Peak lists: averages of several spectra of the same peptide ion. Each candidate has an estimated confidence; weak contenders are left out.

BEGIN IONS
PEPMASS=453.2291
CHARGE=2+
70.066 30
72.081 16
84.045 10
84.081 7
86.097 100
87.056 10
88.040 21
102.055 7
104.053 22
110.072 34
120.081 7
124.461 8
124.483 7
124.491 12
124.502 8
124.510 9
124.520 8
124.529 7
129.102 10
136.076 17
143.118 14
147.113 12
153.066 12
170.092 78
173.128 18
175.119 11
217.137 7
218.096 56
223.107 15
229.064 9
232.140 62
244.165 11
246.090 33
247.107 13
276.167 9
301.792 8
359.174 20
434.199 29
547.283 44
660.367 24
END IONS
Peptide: NMLLSDGR, probability 0.99
PTMs: none; Chemical formula: C36H64N12O13S; Intensity explained: 53%; Bonds covered: 5 of 7; From protein: Putative glutamine amidotransferase YafJ (yafJ, Q47147); Location: 173-180; Species: Escherichia coli; Order not fixed by the main ion series: N1-M2, S5-D6
What each peak is: 175.12 -> y1, 232.14 -> y2, 434.20 -> y4, 547.28 -> y5, 660.37 -> y6, 246.09 -> b2, 359.17 -> b3, 229.06 -> b2-NH3, 87.06 -> a1, 218.10 -> a2, 86.10 -> imm(L/I), 88.04 -> imm(D), 104.05 -> imm(M)

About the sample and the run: The sample originates from Escherichia coli. The method of fragmentation was HCD.